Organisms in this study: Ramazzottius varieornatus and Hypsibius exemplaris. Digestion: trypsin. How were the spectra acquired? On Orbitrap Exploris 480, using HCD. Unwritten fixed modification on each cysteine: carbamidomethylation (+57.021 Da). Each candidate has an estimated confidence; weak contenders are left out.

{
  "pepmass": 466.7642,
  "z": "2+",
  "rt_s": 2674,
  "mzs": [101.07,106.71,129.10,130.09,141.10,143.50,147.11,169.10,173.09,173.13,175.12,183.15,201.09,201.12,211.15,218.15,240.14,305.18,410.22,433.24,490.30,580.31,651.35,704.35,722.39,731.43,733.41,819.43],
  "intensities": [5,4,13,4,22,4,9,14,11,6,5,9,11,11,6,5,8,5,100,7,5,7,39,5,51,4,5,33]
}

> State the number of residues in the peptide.
It has 9 residues.

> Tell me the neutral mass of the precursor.
First m/z − 1.00728, then × 2: 931.514 Da.

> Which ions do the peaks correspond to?
147.11 [y1 +K], 218.15 [y2 +A], 305.18 [y3 +S], 433.24 [y4 +Q], 580.31 [y5 +F], 651.35 [y6 +A], 722.39 [y7 +A], 819.43 [y8 +P], 410.22 [y8++], 211.15 [b2 +IP], 129.10 [y1-H2O], 130.09 [y1-NH3], 201.12 [y2-NH3], 183.15 [a2], 141.10 [int PA-CO], 169.10 [int PA], 240.14 [int PAA], 101.07 [Q immonium]

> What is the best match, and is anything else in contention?
IPAAFQSAK
How sure: 0.99

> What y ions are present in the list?
y1, y2, y3, y4, y5, y6, y7 and y8.

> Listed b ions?
b2.

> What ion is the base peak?
The peak at m/z 410.22 belongs to y8++, i.e. the last 8 residues (PAAFQSAK), charge 2+.

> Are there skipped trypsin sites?
No.